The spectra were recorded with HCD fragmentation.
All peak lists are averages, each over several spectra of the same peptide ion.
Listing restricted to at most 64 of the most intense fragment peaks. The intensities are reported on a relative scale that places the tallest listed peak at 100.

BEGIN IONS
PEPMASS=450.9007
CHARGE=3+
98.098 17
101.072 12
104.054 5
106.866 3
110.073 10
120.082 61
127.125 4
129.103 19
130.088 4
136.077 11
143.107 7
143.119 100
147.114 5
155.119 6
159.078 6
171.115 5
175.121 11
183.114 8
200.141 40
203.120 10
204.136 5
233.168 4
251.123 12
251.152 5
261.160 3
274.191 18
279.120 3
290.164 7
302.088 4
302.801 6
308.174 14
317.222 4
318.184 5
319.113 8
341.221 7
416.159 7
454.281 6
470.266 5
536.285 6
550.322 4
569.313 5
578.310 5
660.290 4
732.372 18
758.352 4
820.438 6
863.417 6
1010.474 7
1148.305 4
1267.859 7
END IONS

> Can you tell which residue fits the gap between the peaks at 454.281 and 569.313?
Measured gap 115.032 versus residue mass 115.027: a match to aspartate (D).

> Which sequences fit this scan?
[Carbamidomethyl]-IGLFMYDHLGK
Posterior probability: 0.98
Other possibilities: n/a

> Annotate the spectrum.
Imm-M = 104.054; Imm-H = 110.073; Imm-F = 120.082; y1-18 = 129.103; y1-17 = 130.088; Imm-Y = 136.077; a1 = 143.119; y1 = 147.114; b1 = 171.115; a2 = 200.141; y2 = 204.136; int. LF-28 = 233.168; int. FM-28 = 251.123; int. HL = 251.152; int. LF = 261.160; int. FM = 279.120; int. HLG = 308.174; y3 = 317.222; int. GLF = 318.184; b3 = 341.221; int. YDH = 416.159; y4 = 454.281; y5 = 569.313; y6 = 732.372; y7 = 863.417; y8 = 1010.474

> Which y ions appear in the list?
y1, y2, y3, y4, y5, y6, y7 and y8.

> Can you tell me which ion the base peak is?
m/z 143.119 is labelled a1, which refers to the first residue (I), charge 1+, minus CO.

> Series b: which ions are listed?
b1 and b3.

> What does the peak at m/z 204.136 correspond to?
m/z 204.136 is labelled y2, which refers to the last 2 residues (GK), charge 1+.